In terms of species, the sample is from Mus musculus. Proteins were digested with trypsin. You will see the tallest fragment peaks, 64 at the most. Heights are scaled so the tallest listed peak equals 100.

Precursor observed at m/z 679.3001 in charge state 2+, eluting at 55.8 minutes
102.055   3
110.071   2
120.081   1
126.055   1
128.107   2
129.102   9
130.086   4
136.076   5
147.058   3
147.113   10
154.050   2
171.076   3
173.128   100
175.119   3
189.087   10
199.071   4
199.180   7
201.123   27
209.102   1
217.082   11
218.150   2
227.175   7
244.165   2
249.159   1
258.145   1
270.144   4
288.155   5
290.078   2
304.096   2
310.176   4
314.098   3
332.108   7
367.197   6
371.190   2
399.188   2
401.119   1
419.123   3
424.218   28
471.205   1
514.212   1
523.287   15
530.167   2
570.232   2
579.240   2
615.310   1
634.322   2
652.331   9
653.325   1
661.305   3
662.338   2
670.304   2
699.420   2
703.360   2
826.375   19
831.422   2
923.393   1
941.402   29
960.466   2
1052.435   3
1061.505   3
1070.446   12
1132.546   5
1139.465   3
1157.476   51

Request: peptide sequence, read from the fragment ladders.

A neutral mass of 1356.586 Da follows from the precursor at m/z 679.3001 with charge 2+.

Start at 19.018 (water plus a proton) and follow the y series from the C-terminus:
y1 147.113: +128.095 = K
y2 310.176: +163.063 = Y
y3 367.197: +57.021 = G
y4 424.218: +57.021 = G
y5 523.287: +99.069 = V
y6 652.331: +129.044 = E
y 826.375: +174.044 = residues left unassigned
y 941.402: +115.027 = D
y 1070.446: +129.044 = E
y 1157.476: +87.030 = S
Subtracting the last y ion from MH+: 200.12 = possibly L/I + S, or T + V

b fragments, read from the N-terminus, starting with one proton (1.007):
b2 201.123: +200.116 = possibly L/I + S, or T + V
b3 288.155: +87.032 = S

Result: <200.116>SED<174.044>EVGGYK, incomplete where a mass is shown.

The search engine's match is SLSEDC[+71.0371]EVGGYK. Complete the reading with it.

Gap 200.116 -> SL (200.116)
Gap 174.044 -> C[+71.0371] (174.046)
Peptide mass: 1356.587 Da (calculated).

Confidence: strong, 90%
Annotation: Imm-E (102.055) | y1-H2O (129.102) | y1-NH3 (130.086) | Imm-Y (136.076) | y1 (147.113) | a2 (173.128) | int SE-CO (189.087) | int SE-H2O (199.071) | b2 (201.123) | int SE (217.082) | b3-H2O (270.144) | b3 (288.155) | int DC[+71.0371] (290.078) | int C[+71.0371]E (304.096) | y2 (310.176) | int SED-H2O (314.098) | int SED (332.108) | y3 (367.197) | b4-H2O (399.188) | int EDC[+71.0371] (419.123) | y4 (424.218) | y8^2 (471.205) | b5-H2O (514.212) | y5 (523.287) | y10-H2O^2 (570.232) | y10^2 (579.240) | y6-H2O (634.322) | y6 (652.331) | y7 (826.375) | y8-H2O (923.393) | y8 (941.402) | y9-H2O (1052.435) | y9 (1070.446) | y10-H2O (1139.465) | y10 (1157.476)